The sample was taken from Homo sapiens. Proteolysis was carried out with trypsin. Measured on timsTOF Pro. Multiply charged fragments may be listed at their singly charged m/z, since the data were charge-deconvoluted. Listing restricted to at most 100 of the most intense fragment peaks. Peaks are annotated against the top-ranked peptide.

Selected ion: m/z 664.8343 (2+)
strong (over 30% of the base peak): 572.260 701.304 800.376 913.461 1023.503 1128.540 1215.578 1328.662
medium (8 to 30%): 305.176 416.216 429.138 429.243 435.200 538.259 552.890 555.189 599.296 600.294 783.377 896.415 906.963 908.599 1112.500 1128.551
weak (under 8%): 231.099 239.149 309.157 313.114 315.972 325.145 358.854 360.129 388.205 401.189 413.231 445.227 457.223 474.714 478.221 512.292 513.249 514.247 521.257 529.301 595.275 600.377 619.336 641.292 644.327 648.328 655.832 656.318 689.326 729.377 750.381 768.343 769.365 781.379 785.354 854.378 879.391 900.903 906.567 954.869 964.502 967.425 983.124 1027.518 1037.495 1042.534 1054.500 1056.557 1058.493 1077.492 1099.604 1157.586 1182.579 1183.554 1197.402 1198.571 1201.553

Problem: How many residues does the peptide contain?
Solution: The peptide is 11 residues long.

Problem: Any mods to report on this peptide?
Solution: Modified: yes (carbamidomethylation on C9).

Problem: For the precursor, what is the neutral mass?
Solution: 1327.654 Da, calculated as (m/z − 1.00728) × 2.

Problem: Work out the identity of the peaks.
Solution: 435.200 [y3 +C[Carbamidomethyl]QK]; 572.260 [y4 +H]; 701.304 [y5 +E]; 800.376 [y6 +V]; 913.461 [y7 +L]; 457.223 [y7²⁺]; 521.257 [y8²⁺ +Q]; 1128.551 [y9 +S]; 1215.578 [y10 +S]; 416.216 [b4]; 529.301 [b5 +L]; 1054.500 [b9]; 1182.579 [b10 +Q]; 896.415 [y7-NH3]; 1023.503 [y8-H2O]; 1198.571 [y10-NH3]; 599.296 [y10-H2O²⁺]; 655.832 [precursor-H2O²⁺]; 656.318 [precursor-NH3²⁺]; 1328.662 [precursor]

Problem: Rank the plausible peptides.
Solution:
* LSSQLVEHC[Carbamidomethyl]QK, 99%

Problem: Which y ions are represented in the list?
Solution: y3, y4, y5, y6, y7, y8, y9 and y10.

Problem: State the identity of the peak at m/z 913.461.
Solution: m/z 913.461 is due to y7, that is, the last 7 residues (LVEHCQK), charge 1+.